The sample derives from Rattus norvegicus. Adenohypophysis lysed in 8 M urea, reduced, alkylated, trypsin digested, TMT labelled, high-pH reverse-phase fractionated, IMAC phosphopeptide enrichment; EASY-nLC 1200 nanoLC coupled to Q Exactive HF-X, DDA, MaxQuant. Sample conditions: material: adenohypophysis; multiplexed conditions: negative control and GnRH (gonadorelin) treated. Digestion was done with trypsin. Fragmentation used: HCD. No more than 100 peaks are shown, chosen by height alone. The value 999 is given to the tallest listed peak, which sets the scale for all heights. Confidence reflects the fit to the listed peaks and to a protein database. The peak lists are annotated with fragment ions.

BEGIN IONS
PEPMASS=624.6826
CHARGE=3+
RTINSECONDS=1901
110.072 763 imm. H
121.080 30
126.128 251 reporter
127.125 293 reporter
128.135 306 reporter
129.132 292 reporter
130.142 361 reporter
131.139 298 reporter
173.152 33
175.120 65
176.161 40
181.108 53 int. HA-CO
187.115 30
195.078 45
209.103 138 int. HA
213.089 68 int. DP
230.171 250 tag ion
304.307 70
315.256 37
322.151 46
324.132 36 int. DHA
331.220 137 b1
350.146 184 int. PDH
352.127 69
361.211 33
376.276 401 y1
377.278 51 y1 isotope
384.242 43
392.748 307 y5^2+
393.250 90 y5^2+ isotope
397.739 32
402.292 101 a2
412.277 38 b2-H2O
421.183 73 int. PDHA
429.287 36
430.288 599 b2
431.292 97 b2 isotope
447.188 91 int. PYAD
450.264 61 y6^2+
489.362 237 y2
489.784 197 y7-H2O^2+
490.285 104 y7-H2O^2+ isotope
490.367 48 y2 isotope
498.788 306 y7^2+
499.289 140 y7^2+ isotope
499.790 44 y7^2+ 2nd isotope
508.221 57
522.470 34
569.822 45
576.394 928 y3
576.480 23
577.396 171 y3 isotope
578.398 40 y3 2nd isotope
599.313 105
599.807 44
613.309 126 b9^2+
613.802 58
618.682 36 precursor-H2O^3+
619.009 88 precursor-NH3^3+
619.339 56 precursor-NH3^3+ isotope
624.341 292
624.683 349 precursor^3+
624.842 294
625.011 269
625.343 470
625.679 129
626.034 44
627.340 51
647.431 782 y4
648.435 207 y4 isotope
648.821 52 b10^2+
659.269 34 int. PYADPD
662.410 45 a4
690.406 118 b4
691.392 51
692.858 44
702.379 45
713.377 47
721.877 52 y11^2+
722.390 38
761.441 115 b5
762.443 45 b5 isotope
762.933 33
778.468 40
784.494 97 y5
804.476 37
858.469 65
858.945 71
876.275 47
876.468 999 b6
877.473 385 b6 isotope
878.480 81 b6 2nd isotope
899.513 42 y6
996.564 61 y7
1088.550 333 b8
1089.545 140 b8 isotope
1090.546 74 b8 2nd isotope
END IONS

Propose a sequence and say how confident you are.
#1 (+229.16)-TVPYADPDHASLK(+229.16), probability 99%

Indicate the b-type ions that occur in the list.
b1, b2, b4, b5, b6, b8, b9 and b10.

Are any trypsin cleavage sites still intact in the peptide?
No missed sites.

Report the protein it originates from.
Presequence protease, mitochondrial (Pitrm1, A0A0G2K6D5), residues 870 to 882.